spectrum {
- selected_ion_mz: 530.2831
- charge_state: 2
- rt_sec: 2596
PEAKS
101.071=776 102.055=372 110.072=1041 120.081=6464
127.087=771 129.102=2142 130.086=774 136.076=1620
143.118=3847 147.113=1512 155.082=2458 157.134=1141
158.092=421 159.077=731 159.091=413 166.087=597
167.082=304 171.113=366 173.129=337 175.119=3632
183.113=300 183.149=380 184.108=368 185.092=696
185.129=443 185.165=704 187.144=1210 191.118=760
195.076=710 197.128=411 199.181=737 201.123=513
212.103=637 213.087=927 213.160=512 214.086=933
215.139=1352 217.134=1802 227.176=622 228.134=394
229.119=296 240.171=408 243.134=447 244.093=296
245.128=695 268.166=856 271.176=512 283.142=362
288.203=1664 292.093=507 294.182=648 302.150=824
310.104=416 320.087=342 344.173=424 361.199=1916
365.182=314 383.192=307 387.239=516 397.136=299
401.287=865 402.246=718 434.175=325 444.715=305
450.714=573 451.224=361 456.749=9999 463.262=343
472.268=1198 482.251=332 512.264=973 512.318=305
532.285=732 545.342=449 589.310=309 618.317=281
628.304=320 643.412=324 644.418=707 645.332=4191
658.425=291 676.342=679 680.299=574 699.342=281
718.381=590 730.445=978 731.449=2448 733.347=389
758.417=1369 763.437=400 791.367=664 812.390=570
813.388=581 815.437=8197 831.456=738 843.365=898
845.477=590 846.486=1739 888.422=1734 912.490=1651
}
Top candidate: FPGINENLR [high]
Modifications: none
Calculated monoisotopic mass: 1058.5509 Da
Precursor error: +0.7 ppm
Explained intensity: 49%
Backbone bonds with an ion: 7 of 8
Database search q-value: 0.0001
Order not fixed by the main ion series: N5-E6
Matched peaks:
456.749  y8++
815.437  y7
120.081  imm. F
645.332  y5
143.118  GI-CO internal
175.119  y1
155.082  PG internal
217.134  a2
288.203  y2
912.490  y8
758.417  y6
268.166  PGI internal
302.150  b3
127.087  PG-CO internal
402.246  y3
245.128  b2
271.176  y2-NH3
158.092  y1-NH3
228.134  IN internal
102.055  imm. E
171.113  GI internal
628.304  y5-NH3
244.093  NE internal

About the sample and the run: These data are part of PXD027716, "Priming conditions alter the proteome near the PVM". Derived from Mus musculus. The sample: strain: T. gondii ME49 expressing GFP and luciferase; material: bone marrow-derived dendritic cells; treatment: Toxoplasma gondii infection; time: 2 h post-infection. Protease for the digest: trypsin. The instrument was Q Exactive HF, and the fragmentation method was HCD.